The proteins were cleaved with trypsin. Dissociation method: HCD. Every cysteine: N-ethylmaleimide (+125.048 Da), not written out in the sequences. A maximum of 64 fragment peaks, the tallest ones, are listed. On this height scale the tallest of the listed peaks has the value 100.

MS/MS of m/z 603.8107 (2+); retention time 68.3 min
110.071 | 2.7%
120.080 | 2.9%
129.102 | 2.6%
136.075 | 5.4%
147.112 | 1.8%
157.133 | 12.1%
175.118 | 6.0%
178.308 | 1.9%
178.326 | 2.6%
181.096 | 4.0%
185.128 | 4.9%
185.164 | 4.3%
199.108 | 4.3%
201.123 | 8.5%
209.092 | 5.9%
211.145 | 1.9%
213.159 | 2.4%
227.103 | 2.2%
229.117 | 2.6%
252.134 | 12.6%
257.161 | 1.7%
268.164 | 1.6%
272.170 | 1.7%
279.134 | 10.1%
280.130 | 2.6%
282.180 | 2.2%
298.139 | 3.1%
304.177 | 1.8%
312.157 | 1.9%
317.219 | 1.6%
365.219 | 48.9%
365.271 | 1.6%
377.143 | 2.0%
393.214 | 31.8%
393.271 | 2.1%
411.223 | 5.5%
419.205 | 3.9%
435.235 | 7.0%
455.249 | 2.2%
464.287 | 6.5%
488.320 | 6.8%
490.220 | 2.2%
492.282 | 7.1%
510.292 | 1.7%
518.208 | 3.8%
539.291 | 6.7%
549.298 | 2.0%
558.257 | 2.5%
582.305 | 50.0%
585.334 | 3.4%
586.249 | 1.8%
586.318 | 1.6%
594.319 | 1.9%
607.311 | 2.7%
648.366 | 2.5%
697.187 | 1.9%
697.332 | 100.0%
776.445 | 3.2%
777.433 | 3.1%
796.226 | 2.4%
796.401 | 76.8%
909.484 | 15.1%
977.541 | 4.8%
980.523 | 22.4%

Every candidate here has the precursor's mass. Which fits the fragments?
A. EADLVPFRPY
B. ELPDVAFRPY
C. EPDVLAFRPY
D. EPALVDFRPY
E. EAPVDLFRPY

The answer is EPALVDFRPY, option D. A count of matched b and y ions gives 4 for A, 4 for B, 6 for C, 13 for D and 7 for E.

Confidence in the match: secure, 99%
Fragment assignments:
| m/z | ion |
|---|---|
| 120.080 | immonium F |
| 136.075 | immonium Y |
| 157.133 | int(AL-28) |
| 185.128 | int(AL) |
| 185.164 | int(LV-28) |
| 199.108 | a2 |
| 209.092 | b2-18 |
| 213.159 | int(LV) |
| 227.103 | b2 |
| 279.134 | y2 |
| 280.130 | b3-18 |
| 282.180 | int(PAL) |
| 298.139 | b3 |
| 304.177 | int(FR) |
| 393.214 | b4-18 |
| 411.223 | b4 |
| 419.205 | int(DFR) |
| 435.235 | y3 |
| 455.249 | y7(2+) |
| 492.282 | b5-18 |
| 510.292 | b5 |
| 539.291 | y9(2+) |
| 582.305 | y4 |
| 607.311 | b6-18 |
| 697.332 | y5 |
| 796.401 | y6 |
| 909.484 | y7 |
| 980.523 | y8 |